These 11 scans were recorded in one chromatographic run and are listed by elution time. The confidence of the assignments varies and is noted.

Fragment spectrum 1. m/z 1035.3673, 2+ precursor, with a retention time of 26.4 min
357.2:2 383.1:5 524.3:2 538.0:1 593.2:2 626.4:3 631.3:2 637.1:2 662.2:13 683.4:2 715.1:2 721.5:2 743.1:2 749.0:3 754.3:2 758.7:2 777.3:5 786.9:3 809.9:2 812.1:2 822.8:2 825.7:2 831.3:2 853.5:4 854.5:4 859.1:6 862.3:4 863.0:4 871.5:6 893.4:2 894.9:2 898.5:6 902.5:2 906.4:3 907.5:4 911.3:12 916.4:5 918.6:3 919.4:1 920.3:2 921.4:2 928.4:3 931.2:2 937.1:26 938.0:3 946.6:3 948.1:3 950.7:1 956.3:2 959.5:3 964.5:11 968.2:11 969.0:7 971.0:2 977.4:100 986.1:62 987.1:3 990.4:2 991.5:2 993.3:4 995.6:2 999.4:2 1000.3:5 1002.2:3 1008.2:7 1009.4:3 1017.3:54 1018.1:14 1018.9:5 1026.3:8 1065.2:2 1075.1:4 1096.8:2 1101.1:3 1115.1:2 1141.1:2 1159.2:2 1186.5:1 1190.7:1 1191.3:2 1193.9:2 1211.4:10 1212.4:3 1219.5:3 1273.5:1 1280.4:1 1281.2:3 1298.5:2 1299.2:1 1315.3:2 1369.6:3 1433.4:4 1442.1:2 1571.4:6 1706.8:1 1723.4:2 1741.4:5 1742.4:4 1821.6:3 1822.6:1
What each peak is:
y(8): 859.1
y(18) 2+: 956.3
b(9): 911.3
b(12) +DGQ: 1211.4
b(13) +S: 1298.5
b(16) +GSE: 1571.4
y(18)-H3PO4 2+: 907.5
b(4)-H2O: 357.2
b(9)-H2O: 893.4
b(10)-H2O: 1008.2
b(11)-H2O: 1065.2
b(18)-H3PO4: 1741.4
b(18)-H2O: 1821.6
b(18)-H3PO4 2+: 871.5
p-H3PO4 2+: 986.1
b(12) isotope: 1212.4
b(18)-H3PO4 isotope: 1742.4
Ranked matches: {"TGSEHNGPMDGQSGSETS(+79.97)PD": "fair", "TGSEHNGPMDGQSGS(+79.97)ETSPD": "speculative", "TGSEHNGPMDGQSGSET(+79.97)SPD": "speculative"}
Localization is not certain.

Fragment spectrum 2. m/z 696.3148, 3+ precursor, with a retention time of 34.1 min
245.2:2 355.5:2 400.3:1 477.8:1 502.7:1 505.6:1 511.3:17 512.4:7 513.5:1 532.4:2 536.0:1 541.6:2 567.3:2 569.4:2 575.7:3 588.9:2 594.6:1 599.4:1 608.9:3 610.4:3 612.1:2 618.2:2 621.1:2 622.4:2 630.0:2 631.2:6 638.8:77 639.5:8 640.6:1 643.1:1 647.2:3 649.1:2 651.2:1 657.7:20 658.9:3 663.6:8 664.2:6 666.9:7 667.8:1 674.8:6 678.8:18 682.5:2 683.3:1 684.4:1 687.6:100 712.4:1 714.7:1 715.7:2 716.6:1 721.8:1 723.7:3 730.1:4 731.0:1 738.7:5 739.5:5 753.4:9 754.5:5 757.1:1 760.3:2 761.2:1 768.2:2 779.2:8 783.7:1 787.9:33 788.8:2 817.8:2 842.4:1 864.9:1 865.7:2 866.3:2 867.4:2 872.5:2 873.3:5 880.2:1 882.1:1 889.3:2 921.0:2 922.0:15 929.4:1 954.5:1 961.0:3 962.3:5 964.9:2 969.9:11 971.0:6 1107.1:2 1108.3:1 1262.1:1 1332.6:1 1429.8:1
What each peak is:
y(5): 511.3
y(6) +Q: 639.5
y(7) +N: 753.4
b(10) 2+: 610.4
b(11) 2+ +L: 666.9
b(12) 2+ +N: 723.7
b(13) 2+ +Q: 787.9
b(17) 2+: 969.9
b(11)-H3PO4 2+: 618.2
b(11)-H2O 2+: 657.7
b(12)-H3PO4 2+: 674.8
b(13)-H3PO4 2+: 738.7
b(17)-H3PO4 2+: 921.0
b(17)-H2O 2+: 961.0
b(13)-H2O 2+ or b(13)-NH3 2+: 779.2
y(5) isotope: 512.4
y(6) isotope: 640.6
y(7) isotope: 754.5
Ranked matches: {"YRS(+79.97)QSGEDESLNQPGPIK isolated at M+2": "tentative", "YRSQS(+79.97)GEDESLNQPGPIK isolated at M+2": "speculative", "YRSQSGEDES(+79.97)LNQPGPIK isolated at M+2": "speculative"}
Localization is not certain.

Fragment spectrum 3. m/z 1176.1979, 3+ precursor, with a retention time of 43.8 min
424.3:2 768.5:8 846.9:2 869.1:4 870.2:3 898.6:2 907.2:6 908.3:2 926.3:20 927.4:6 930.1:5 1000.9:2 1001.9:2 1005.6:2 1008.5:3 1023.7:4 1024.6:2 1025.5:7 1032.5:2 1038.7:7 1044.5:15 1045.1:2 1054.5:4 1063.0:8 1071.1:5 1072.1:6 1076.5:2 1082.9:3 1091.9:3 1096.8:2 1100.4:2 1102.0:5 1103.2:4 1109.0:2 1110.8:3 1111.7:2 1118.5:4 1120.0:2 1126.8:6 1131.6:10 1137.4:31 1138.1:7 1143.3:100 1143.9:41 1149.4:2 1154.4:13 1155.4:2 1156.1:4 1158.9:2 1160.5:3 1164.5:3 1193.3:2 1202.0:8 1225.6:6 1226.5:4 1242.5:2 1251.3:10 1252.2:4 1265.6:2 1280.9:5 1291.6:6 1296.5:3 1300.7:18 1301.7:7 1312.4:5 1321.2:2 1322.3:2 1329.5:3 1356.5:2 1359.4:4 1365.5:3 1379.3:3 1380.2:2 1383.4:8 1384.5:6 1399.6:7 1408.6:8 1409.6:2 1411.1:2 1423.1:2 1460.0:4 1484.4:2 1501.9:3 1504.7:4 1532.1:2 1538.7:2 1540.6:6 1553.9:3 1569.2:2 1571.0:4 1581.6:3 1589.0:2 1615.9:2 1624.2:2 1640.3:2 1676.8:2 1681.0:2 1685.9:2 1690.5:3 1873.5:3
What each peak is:
y(7): 768.5
y(10) +VGT: 1025.5
y(11) +E: 1154.4
y(12) +A: 1225.6
y(13) +A: 1296.5
y(14) +S: 1383.4
y(26) 2+: 1408.6
y(30) 3+: 1044.5
b(19) 2+: 1072.1
y(10)-NH3: 1008.5
b(17)-H3PO4 2+: 930.1
b(22)-H3PO4 2+: 1137.4
b(23)-H3PO4 2+: 1202.0
b(27)-H3PO4 2+: 1359.4
b(29)-H3PO4 2+: 1504.7
b(9) or y(9): 926.3
b(23) 2+ or b(24)-H3PO4 2+: 1251.3
b(24) 2+ or y(24) 2+: 1300.7
p-H3PO4 3+: 1143.3
y(11) isotope: 1155.4
y(12) isotope: 1226.5
y(14) isotope: 1384.5
Ranked matches: {"S(+79.97)LDGASVSENHEIYMKDSVSAAEVGTGQYATTK isolated at M+1": "tentative", "SLDGAS(+79.97)VSENHEIYMKDSVSAAEVGTGQYATTK isolated at M+1": "speculative", "SLDGASVSENHEIYMKDS(+79.97)VSAAEVGTGQYATTK isolated at M+1": "speculative", "SLDGASVS(+79.97)ENHEIYMKDSVSAAEVGTGQYATTK isolated at M+1": "speculative"}
Localization is not certain.

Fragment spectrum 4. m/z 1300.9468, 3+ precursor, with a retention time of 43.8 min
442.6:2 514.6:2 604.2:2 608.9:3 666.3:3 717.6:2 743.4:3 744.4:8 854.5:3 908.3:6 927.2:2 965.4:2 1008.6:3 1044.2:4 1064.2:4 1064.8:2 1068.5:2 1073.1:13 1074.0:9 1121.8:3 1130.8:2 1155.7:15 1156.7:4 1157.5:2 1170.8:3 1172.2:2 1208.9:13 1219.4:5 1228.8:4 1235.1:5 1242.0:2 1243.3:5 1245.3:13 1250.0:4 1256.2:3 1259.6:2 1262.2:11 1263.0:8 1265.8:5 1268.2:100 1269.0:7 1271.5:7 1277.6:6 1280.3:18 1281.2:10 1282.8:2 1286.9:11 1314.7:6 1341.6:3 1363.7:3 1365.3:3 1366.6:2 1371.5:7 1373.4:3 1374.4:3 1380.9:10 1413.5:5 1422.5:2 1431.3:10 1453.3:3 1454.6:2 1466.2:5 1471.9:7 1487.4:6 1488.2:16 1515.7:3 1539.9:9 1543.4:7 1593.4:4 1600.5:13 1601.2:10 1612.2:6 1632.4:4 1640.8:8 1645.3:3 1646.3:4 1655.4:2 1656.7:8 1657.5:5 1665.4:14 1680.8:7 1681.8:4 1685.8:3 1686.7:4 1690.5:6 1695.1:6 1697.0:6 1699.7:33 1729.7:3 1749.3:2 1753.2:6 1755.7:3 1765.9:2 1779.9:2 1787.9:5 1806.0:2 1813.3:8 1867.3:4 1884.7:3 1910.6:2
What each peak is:
y(7): 743.4
y(11): 1155.7
y(19) 2+: 1008.6
y(20) 2+ +E: 1073.1
y(24) 2+: 1280.3
y(28) 2+: 1487.4
y(30) 2+ +PE: 1600.5
y(33) 3+ +KS(+79.97)E: 1208.9
b(11): 1341.6
b(14) +AEV: 1640.8
b(15) +D: 1755.7
y(8)-H2O: 854.5
y(32)-H3PO4 2+: 1699.7
b(12)-H3PO4: 1314.7
b(23)-H3PO4 2+: 1259.6
b(30)-H3PO4 2+: 1645.3
b(31)-H3PO4 2+: 1680.8
p-H3PO4 3+: 1268.2
y(11) isotope: 1156.7
Ranked matches: {"LYKS(+79.97)EPELTTVAEVDESNGEEKSEPVSETEAPVVK isolated at M+1": "fair", "LY(+79.97)KSEPELTTVAEVDESN(+0.98)GEEKSEPVSETEAPVVK": "speculative"}

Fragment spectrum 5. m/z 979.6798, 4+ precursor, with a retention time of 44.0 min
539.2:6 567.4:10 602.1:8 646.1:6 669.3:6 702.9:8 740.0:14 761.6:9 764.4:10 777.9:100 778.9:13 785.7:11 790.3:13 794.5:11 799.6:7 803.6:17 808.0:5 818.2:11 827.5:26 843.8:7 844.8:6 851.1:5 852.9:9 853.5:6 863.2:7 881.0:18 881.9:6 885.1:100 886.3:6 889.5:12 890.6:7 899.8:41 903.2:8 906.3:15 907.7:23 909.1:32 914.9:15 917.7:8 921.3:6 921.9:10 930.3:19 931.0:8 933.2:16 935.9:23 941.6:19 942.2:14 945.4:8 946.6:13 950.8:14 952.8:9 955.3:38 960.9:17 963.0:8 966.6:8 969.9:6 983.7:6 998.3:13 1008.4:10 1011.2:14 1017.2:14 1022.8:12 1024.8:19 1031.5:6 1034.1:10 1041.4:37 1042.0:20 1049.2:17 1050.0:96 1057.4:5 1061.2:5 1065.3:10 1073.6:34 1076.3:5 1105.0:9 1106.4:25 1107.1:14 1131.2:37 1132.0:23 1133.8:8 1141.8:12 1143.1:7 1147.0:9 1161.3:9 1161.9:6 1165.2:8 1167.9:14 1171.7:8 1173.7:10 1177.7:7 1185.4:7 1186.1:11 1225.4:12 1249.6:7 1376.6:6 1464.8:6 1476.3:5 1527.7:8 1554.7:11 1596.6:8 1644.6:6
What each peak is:
y(16): 1554.7
y(16) 2+: 777.9
y(17) 2+ +V: 827.5
y(18) 2+ +D: 885.1
y(19) 2+ +L: 941.6
y(20) 2+ +G: 969.9
y(21) 2+ +C(+57.02): 1050.0
y(22) 2+ +L: 1106.4
b(6): 602.1
b(20) 2+: 1073.6
b(21) 2+ +D: 1131.2
b(14)-H2O: 1527.7
b(16)-H3PO4 2+: 803.6
b(19)-H2O 2+: 1008.4
b(17) 2+ or y(27) 3+: 909.1
p-H3PO4 4+: 955.3
Ranked matches: {"ELSSGQDVAHS(+79.97)PQESALC(+57.02)GLDVPGGEAAADGGHC(+57.02)LSQK isolated at M+1": "tentative", "ELSS(+79.97)GQDVAHSPQESALC(+57.02)GLDVPGGEAAADGGHC(+57.02)LSQK isolated at M+1": "speculative", "ELS(+79.97)SGQDVAHSPQESALC(+57.02)GLDVPGGEAAADGGHC(+57.02)LSQK isolated at M+1": "speculative", "ELSSGQDVAHSPQES(+79.97)ALC(+57.02)GLDVPGGEAAADGGHC(+57.02)LSQK isolated at M+1": "speculative"}
Localization is not certain.

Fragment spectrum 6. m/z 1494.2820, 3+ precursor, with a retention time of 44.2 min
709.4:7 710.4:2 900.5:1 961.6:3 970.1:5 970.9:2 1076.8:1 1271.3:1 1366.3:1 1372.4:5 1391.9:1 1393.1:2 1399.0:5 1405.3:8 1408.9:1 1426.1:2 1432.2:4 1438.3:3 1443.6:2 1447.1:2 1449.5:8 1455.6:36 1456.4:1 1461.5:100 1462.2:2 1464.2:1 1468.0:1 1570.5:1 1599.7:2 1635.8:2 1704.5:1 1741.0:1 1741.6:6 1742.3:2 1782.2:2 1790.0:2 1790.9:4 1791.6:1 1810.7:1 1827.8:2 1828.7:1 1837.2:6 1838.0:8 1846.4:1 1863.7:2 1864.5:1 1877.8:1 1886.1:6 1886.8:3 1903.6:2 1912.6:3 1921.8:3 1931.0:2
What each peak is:
y(5): 709.4
y(17) 2+: 970.1
y(31) 2+: 1790.0
y(33) 2+ +ED: 1912.6
b(27) 2+: 1455.6
b(35) 2+: 1886.1
y(17)-NH3: 1921.8
y(31)-H3PO4 2+: 1741.6
y(33)-H3PO4 2+: 1863.7
y(38)-H3PO4 3+: 1405.3
b(35)-H3PO4 2+: 1837.2
y(5) isotope: 710.4
Ranked matches: {"APVGTDDEDSGSATWEEREES(+79.97)PDKPGSPC(+57.02)ASC(+57.02)GLDGQWYR isolated at M+2": "speculative", "APVGTDDEDS(+79.97)GSATWEEREESPDKPGSPC(+57.02)ASC(+57.02)GLDGQWYR isolated at M+2": "speculative", "APVGTDDEDSGS(+79.97)ATWEEREESPDKPGSPC(+57.02)ASC(+57.02)GLDGQWYR isolated at M+2": "speculative"}
Localization is not certain.

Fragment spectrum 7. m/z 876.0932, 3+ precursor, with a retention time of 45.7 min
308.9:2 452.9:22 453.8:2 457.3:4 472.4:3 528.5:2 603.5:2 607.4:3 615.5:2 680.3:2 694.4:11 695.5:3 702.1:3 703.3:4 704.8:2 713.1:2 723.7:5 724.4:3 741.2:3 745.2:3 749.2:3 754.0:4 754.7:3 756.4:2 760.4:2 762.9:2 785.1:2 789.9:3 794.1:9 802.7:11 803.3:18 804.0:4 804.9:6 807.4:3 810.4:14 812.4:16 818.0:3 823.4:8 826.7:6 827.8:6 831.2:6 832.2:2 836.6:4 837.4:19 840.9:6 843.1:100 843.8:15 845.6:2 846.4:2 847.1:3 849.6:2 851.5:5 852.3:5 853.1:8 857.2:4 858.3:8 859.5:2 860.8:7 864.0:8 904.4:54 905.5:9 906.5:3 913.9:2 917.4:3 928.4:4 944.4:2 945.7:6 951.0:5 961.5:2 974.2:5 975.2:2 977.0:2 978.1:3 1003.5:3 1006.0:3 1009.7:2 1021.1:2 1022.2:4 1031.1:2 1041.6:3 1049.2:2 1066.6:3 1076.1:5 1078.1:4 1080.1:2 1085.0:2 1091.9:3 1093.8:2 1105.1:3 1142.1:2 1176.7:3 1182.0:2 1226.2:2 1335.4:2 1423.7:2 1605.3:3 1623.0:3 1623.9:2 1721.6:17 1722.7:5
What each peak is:
y(5): 607.4
y(6) +S: 694.4
y(7) +L: 807.4
y(8) +P: 904.4
y(8) 2+: 452.9
y(9) +V: 1003.5
y(17) 2+: 977.0
y(21) 3+: 794.1
b(16): 1721.6
y(20)-H3PO4 2+: 1091.9
b(9)-NH3: 858.3
b(10)-H3PO4: 944.4
b(14)-H3PO4: 1423.7
b(15)-H3PO4 2+: 762.9
b(15)-H2O 2+: 802.7
b(16)-H3PO4 2+: 812.4
b(17)-H3PO4 2+: 860.8
b(18)-H3PO4 2+: 917.4
b(21)-H3PO4 2+: 1078.1
p-H3PO4 3+: 843.1
y(6) isotope: 695.5
b(9)-NH3 isotope: 859.5
y(8) isotope: 905.5
b(16) isotope: 1722.7
Ranked matches: {"SASVLSKSDS(+79.97)QAS(+79.97)LTVPLSPHVVR isolated at M+1": "fair", "SASVLSKS(+79.97)DSQAS(+79.97)LTVPLSPHVVR isolated at M+1": "speculative"}
Localization is not certain.

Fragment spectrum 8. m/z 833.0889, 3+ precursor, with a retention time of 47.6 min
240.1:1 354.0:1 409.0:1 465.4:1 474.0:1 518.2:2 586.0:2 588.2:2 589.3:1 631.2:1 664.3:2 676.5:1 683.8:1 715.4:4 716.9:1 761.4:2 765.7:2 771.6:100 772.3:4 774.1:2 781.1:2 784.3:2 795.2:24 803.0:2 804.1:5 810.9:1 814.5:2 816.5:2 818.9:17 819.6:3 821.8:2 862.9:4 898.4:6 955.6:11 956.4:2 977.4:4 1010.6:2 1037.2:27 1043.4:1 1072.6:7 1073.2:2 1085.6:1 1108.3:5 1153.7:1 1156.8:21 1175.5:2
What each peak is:
y(7): 816.5
y(13) 2+: 761.4
y(14) 2+ +D: 818.9
y(15) 2+ +S: 862.9
y(16) 2+ +A: 898.4
y(17) 2+ +D: 955.6
y(18) 2+ +Y: 1037.2
y(19) 2+ +A: 1072.6
y(19) 3+: 715.4
y(20) 2+ +A: 1108.3
y(21) 2+ +P: 1156.8
y(21) 3+: 771.6
y(22) 3+ +A: 795.2
Ranked matches: {"(+43.01)-AAPAAYDASDTHLQILGKPVMER": "good"}

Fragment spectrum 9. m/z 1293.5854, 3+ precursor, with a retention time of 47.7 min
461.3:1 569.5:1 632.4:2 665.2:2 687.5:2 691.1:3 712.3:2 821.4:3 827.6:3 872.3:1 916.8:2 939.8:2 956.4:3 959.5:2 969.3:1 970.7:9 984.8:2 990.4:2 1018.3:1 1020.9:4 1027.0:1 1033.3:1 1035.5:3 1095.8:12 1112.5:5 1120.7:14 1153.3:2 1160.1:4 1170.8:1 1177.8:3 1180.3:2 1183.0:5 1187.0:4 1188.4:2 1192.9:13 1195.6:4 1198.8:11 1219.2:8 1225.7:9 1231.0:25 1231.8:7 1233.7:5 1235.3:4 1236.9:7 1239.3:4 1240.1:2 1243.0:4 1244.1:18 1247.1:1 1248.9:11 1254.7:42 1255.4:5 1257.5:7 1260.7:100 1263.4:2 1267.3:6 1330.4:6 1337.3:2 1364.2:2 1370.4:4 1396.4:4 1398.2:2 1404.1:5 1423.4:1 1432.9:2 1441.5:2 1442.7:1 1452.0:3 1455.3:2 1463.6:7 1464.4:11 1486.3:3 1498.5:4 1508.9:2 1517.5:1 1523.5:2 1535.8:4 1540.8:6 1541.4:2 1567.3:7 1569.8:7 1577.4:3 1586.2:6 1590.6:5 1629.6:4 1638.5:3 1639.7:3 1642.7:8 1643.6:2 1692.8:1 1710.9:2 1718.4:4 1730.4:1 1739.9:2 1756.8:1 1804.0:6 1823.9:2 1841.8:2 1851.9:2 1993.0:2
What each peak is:
y(11): 1257.5
y(19) 2+: 1035.5
y(27) 2+: 1463.6
y(30) 2+ +LED: 1642.7
b(23) 2+: 1219.2
b(24) 2+ +A: 1254.7
y(34)-H3PO4 3+: 1198.8
b(17)-H3PO4: 1710.9
y(18) 2+ or y(27)-NH3 3+: 970.7
y(21) 2+ or b(22)-H3PO4 2+: 1120.7
y(34)-H2O 3+ or y(34)-NH3 3+: 1225.7
p-H3PO4 3+: 1260.7
Ranked matches: {"ADGPS(+79.97)SLEDSLSRQDGLEGQSQVALSHSEALEAEER isolated at M+1": "tentative", "ADGPSS(+79.97)LEDSLSRQDGLEGQSQVALSHSEALEAEER isolated at M+1": "speculative", "ADGPSSLEDSLS(+79.97)RQDGLEGQSQVALSHSEALEAEER isolated at M+1": "speculative"}
Localization is not certain.

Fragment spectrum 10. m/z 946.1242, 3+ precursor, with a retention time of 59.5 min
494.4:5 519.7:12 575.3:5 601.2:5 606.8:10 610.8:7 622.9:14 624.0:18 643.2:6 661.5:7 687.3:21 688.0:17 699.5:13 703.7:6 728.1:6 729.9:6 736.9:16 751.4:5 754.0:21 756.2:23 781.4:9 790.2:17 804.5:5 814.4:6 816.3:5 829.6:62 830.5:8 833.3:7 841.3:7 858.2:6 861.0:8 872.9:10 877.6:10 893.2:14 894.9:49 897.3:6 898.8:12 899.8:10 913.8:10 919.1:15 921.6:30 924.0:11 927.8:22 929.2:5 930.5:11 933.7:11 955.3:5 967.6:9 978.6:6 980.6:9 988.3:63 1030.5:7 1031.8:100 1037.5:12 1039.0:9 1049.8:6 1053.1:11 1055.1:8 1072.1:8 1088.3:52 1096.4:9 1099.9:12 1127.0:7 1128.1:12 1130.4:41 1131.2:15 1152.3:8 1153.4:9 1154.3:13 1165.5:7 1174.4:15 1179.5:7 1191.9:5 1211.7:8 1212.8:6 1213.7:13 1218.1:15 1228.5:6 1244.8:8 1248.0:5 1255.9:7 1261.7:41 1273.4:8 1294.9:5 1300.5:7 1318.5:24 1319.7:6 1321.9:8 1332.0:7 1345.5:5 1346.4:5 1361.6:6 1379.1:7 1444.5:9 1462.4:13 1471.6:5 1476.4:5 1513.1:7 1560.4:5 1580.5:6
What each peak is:
y(8): 877.6
y(12) 2+: 622.9
y(13) 2+ +E: 687.3
y(14) 2+ +V: 736.9
y(16) 2+ +NA: 829.6
y(17) 2+ +M: 894.9
y(18) 2+ +W: 988.3
y(19) 2+ +S: 1031.8
y(20) 2+ +I: 1088.3
y(21) 2+ +M: 1153.4
y(22) 2+ +E: 1218.1
y(23) 2+ +S: 1261.7
y(24) 2+ +I: 1318.5
b(6): 661.5
b(21) 2+: 1130.4
y(9)-H2O: 930.5
b(6)-H2O: 643.2
Ranked matches: {"EAISEMISWMNAVEPQAAGKDTELSK isolated at M+1": "firm"}

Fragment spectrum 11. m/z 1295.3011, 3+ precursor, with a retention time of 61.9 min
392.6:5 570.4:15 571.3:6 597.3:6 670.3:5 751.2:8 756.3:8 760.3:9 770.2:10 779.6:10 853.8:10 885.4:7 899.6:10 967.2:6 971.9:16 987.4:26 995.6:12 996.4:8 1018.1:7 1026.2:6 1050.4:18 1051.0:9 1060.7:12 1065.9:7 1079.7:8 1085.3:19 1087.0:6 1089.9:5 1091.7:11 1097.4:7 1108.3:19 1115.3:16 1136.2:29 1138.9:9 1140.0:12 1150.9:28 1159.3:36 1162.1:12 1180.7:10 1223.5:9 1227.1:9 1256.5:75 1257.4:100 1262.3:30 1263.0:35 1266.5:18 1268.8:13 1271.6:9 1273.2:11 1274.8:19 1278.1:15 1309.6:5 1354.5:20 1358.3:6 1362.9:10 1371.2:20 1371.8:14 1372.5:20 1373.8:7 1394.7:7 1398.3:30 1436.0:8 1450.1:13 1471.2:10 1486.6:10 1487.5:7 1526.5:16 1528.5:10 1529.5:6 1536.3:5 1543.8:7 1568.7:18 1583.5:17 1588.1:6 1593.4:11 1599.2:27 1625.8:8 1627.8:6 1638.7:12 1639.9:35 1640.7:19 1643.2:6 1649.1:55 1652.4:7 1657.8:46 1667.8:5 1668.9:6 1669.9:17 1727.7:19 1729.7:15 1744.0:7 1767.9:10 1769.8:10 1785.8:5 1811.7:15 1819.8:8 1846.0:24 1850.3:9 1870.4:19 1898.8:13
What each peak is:
y(8): 885.4
y(11) +MLQ: 1257.4
y(14) +PLT: 1568.7
y(15) +T: 1669.9
y(20) 2+: 1115.3
y(21) 2+ +A: 1150.9
y(25) 2+: 1394.7
y(28) 2+ +SWL: 1588.1
b(10): 1256.5
b(13) +DPD: 1583.5
b(15) +AM: 1785.8
b(25) 2+: 1436.0
b(29) 2+: 1657.8
b(32) 2+ +PNI: 1819.8
b(28)-H2O 2+: 1599.2
b(18) 2+ or y(19) 2+: 1050.4
b(19) 2+ or y(10)-H2O: 1108.3
b(29)-NH3 2+ or b(29)-H2O 2+: 1649.1
Ranked matches: {"QTRPVQSWLC(+57.02)DPDAMEQGDTPLTMLQSQ(+0.98)VPNIVK": "tentative", "QTRPVQSWLC(+57.02)DPDAMEQGDTPLTMLQSQVPN(+0.98)IVK": "speculative", "QTRPVQ(+0.98)SWLC(+57.02)DPDAMEQGDTPLTMLQSQVPNIVK": "speculative", "QTRPVQSWLC(+57.02)DPDAMEQ(+0.98)GDTPLTMLQSQVPNIVK": "speculative"}
Localization is not certain.

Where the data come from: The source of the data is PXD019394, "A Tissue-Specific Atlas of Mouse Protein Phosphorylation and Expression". Organism(s): Mus musculus. The sample: run type: fraction series; material: testis; extract: phosphopeptides, SCX-IMAC enrichment; fraction: 9. Digestion protease: trypsin. Spectra from LTQ Orbitrap, fragmentation method CID. Fragment m/z values are accurate only to about 0.5.